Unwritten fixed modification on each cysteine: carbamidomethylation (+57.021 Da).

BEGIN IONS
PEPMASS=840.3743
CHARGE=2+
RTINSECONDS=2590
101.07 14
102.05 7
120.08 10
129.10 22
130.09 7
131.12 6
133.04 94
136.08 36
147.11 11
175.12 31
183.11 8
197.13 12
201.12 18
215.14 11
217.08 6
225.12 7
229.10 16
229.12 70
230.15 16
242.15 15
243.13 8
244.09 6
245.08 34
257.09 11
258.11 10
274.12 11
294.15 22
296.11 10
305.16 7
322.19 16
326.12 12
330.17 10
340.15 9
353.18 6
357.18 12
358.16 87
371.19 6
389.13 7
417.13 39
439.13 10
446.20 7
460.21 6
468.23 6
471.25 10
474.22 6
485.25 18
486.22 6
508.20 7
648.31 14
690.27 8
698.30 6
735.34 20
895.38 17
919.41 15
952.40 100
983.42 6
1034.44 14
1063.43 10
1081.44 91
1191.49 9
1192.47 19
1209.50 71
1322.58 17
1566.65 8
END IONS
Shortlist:
1. IDQ(+0.98)LQEGCSYYFR (confidence 0.99)
Modifications: deamidation on Q3; Chemical formula: C74H106N18O25S; Mass error: +2.6 ppm; Bonds covered: 12 of 12; From protein: Titin (TTN, Q8WZ42); Position in protein: 24021-24033; Taxon: Homo sapiens; Residues the ladder does not order: none
Interpreted peaks:
101.07 Q immonium
102.05 E immonium
120.08 F immonium
133.04 C(cam) immonium
136.08 Y immonium
175.12 y(1)
201.12 a(2)
215.14 int Q(+0.98)L-CO
217.08 int DQ(+0.98)-CO
229.12 b(2)
242.15 int LQ
243.13 int Q(+0.98)L
245.08 int DQ(+0.98)
258.11 int QE
305.16 y(2)-NH3
322.19 y(2)
330.17 a(3)
340.15 b(3)-H2O
358.16 b(3)
371.19 int Q(+0.98)LQ
468.23 y(3)-NH3
471.25 b(4)
485.25 y(3)
486.22 int DQ(+0.98)LQ
648.31 y(4)
735.34 y(5)
895.38 y(6)
952.40 y(7)
1063.43 y(8)-H2O
1081.44 y(8)
1191.49 y(9)-H2O
1192.47 y(9)-NH3
1209.50 y(9)
1322.58 y(10)
1566.65 y(12)

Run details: Sample species: Homo sapiens. Sample conditions: clinical group: histologically normal; time: adult; material: heart; extract: basic reversed-phase peptide fractionation; method: basic reversed-phase fractionation, LTQ Orbitrap Velos; fraction: 05. The digest was prepared with trypsin. Ions fragmented via HCD.